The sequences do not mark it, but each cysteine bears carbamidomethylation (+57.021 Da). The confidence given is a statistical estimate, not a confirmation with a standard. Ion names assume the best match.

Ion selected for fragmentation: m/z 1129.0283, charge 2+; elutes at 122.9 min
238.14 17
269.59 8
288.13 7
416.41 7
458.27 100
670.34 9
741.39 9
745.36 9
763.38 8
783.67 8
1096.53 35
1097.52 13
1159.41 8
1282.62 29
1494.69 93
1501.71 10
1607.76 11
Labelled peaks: 458.27: y4; 670.34: y6; 741.39: y7; 745.36: b7-H2O; 1096.53: y10; 1282.62: y11; 1494.69: y13; 1607.76: y14
Proposed sequence: ATGYQELPDWPEEAPDPSVR (good)
Modified residues: none
Elemental formula: C100H145N25O35
Calculated mass: 2256.0335 Da
Backbone bonds with an ion: 7 of 19
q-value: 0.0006
Protein: AP-3 complex subunit beta-2 (Ap3b2, Q9JME5)

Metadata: The sample under study is from Mus musculus. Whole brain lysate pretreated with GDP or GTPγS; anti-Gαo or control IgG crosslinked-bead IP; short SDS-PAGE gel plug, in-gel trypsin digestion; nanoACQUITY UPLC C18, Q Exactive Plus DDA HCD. Digestion was done with trypsin. Fragment spectra were generated by HCD and measured on Q Exactive Plus.